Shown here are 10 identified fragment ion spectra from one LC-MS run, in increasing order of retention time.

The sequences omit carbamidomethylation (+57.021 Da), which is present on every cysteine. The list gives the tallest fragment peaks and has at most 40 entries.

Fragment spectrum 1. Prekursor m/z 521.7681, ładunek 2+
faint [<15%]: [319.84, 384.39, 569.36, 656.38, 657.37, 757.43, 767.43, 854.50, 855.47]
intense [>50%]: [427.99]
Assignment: TSPTSASHVR
Certainty: 90%
Also possible: nothing close
Identified fragments: 427.99: y8^2+, 569.36: y5, 656.38: y6, 657.37: y6 iso1, 757.43: y7, 854.50: y8, 855.47: y8 iso1

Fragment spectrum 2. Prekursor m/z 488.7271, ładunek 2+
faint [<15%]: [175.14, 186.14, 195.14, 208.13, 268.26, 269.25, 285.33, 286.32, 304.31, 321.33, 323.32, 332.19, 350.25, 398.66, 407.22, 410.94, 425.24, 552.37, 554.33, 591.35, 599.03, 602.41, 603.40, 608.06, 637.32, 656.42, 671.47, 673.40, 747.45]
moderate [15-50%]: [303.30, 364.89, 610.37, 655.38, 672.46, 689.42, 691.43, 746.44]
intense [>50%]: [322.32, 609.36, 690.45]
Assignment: TEHGTEFR
Certainty: 99%
Also possible: nothing close
Identified fragments: 175.14: y1, 322.32: y2, 350.25: b3-18, 364.89: y6-18^2+, 407.22: b4-18, 425.24: b4, 552.37: y4, 591.35: y5-18, 609.36: y5, 610.37: y5 iso1, 637.32: b6-18, 655.38: b6, 656.42: b6 iso1, 746.44: y6, 747.45: y6 iso1

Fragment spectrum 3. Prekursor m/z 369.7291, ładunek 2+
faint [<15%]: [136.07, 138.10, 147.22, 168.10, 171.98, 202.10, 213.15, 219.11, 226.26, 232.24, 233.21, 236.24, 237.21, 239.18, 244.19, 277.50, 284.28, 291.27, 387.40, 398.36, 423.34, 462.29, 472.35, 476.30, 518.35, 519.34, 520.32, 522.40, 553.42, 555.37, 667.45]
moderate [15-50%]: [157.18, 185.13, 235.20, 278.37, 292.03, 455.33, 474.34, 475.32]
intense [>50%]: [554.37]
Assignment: ALVNPPK
Certainty: 99%
Also possible: nothing close
Identified fragments: 157.18: a2, 185.13: b2, 226.26: y2-18, 244.19: y2, 284.28: b3, 398.36: b4, 455.33: y4, 554.37: y5, 555.37: y5 iso1

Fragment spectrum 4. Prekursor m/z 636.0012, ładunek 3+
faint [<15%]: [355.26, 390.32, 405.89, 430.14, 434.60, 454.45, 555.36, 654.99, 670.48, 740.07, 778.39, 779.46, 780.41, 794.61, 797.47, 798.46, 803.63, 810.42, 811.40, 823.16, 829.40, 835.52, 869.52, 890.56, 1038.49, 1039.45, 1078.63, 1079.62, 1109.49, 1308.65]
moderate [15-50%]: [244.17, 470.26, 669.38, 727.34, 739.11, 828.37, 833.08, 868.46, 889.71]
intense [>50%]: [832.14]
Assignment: KGDEPAETPLAQAKPEPK
Certainty: 99%
Also possible: nothing close
Identified fragments: 244.17: y2, 355.26: y3-18, 390.32: y7-18^2+, 430.14: b4, 454.45: b9-18^2+, 470.26: y4, 555.36: b11^2+, 669.38: y6, 670.48: y6 iso1, 727.34: b7, 739.11: y14^2+, 780.41: y7-17, 794.61: y15-18^2+, 797.47: y7, 798.46: y7 iso1, 803.63: y15^2+, 810.42: b8-18, 823.16: b16-18^2+, 828.37: b8, 829.40: b8 iso1, 832.14: b16^2+, 868.46: y8, 869.52: y8 iso1, 889.71: y17^2+, 1038.49: b10, 1039.45: b10 iso1, 1078.63: y10, 1079.62: y10 iso1, 1109.49: b11

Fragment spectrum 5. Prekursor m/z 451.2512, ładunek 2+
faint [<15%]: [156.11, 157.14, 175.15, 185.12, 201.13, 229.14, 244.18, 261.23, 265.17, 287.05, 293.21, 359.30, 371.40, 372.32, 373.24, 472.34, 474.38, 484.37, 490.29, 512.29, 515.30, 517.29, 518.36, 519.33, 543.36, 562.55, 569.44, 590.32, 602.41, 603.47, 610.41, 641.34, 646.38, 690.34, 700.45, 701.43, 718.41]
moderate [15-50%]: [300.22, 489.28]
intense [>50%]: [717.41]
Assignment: AIDIVENK
Certainty: 99%
Also possible: nothing close
Identified fragments: 157.14: a2, 185.12: b2, 261.23: y2, 300.22: b3, 372.32: y3-18, 489.28: y4, 490.29: y4 iso1, 512.29: b5, 602.41: y5, 603.47: y5 iso1, 641.34: b6, 717.41: y6, 718.41: y6 iso1

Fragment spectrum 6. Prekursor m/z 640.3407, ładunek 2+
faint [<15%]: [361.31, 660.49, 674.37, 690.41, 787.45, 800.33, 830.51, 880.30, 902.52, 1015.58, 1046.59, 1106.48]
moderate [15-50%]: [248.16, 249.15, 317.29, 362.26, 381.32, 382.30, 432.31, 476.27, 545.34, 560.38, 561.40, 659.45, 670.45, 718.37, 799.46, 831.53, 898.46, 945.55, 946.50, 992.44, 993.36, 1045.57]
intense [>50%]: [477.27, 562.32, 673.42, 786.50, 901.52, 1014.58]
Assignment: QHLDIQLDAAR
Certainty: 99%
Also possible: nothing close
Identified fragments: 248.16: b2-18, 249.15: b2-17, 317.29: y3, 361.31: b3-18, 362.26: b3-17, 432.31: y4, 476.27: b4-18, 477.27: b4-17, 545.34: y5, 673.42: y6, 674.37: y6 iso1, 718.37: b6-17, 786.50: y7, 787.45: y7 iso1, 830.51: b7-18, 831.53: b7-17, 901.52: y8, 902.52: y8 iso1, 945.55: b8-18, 1014.58: y9, 1015.58: y9 iso1

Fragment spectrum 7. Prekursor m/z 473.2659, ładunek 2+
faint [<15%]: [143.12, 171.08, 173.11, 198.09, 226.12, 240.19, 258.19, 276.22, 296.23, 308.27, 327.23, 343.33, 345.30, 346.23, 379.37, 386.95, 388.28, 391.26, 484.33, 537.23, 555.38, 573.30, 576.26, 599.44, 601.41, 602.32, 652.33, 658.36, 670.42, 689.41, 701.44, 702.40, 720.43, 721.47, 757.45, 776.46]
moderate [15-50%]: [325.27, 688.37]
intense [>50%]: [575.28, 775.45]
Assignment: GISILADEK
Certainty: 99%
Also possible: nothing close
Identified fragments: 143.12: a2, 171.08: b2, 240.19: b3-18, 258.19: b3, 276.22: y2, 343.33: a4, 388.28: y7^2+, 391.26: y3, 484.33: b5, 555.38: b6, 575.28: y5, 576.26: y5 iso1, 652.33: b7-18, 688.37: y6, 689.41: y6 iso1, 757.45: y7-18, 775.45: y7, 776.46: y7 iso1

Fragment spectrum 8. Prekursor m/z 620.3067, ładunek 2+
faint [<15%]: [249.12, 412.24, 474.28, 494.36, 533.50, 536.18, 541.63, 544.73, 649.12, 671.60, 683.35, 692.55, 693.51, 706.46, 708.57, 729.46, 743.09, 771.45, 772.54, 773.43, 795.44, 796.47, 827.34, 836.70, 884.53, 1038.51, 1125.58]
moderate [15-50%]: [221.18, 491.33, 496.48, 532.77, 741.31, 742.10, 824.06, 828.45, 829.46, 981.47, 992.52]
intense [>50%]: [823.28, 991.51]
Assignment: TFYGYNYLAK
Certainty: 90%
Also possible: nothing close
Identified fragments: 221.18: a2, 249.12: b2, 412.24: b3, 494.36: y4, 496.48: y8^2+, 729.46: b6-17, 771.45: y6, 828.45: y7, 829.46: y7 iso1, 991.51: y8, 992.52: y8 iso1

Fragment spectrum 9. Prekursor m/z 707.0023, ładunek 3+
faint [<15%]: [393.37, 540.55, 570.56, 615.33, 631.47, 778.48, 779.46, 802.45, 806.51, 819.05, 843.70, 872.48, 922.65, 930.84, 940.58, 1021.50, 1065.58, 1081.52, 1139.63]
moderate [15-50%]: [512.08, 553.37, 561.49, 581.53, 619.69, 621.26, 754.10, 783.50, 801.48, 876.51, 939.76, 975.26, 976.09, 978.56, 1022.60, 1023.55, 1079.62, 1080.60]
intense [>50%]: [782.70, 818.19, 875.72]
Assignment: GIAQDAGGM[+15.9949]GLM[+15.9949]IAFTPHDGK
Certainty: 90%
Also possible: nothing close
Identified fragments: 553.37: y5, 754.10: y14^2+, 782.70: y15^2+, 801.48: y7, 802.45: y7 iso1, 818.19: y16^2+, 872.48: y8, 875.72: y17^2+, 939.76: y18^2+, 975.26: y19^2+

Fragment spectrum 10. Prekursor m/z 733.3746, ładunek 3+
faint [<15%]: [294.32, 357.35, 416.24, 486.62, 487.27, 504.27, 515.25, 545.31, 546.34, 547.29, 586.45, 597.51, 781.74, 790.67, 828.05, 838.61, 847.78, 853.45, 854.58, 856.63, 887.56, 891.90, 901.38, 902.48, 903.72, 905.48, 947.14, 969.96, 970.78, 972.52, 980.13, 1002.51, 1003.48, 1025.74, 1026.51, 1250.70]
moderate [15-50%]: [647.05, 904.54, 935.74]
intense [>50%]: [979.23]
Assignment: LQSSAQQIGISLPHSLEDM[+15.9949]K
Certainty: 90%
Also possible: nothing close
Identified fragments: 294.32: y2, 416.24: b4, 487.27: b5, 597.51: b6-18, 838.61: b8-18, 847.78: y15-18^2+, 856.63: y15^2+ or b8, 891.90: y16^2+, 935.74: y17^2+, 972.52: y8, 979.23: y18^2+

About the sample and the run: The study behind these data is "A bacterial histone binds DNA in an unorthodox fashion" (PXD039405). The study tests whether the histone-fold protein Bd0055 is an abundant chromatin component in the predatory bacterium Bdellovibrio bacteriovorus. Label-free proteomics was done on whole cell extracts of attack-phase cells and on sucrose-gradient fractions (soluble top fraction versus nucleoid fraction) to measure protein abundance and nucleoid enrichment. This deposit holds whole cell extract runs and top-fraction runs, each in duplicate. Conditions of this sample: organism: Bdellovibrio bacteriovorus; material: cells; extract: sucrose gradient top fraction (soluble cytosolic proteins); method: LTQ Orbitrap Velos, CID, 120 min stepped gradient. The proteins underwent trypsin digestion. The fragmentation method was CID. Fragments were measured at unit resolution, so match them within 0.5 m/z.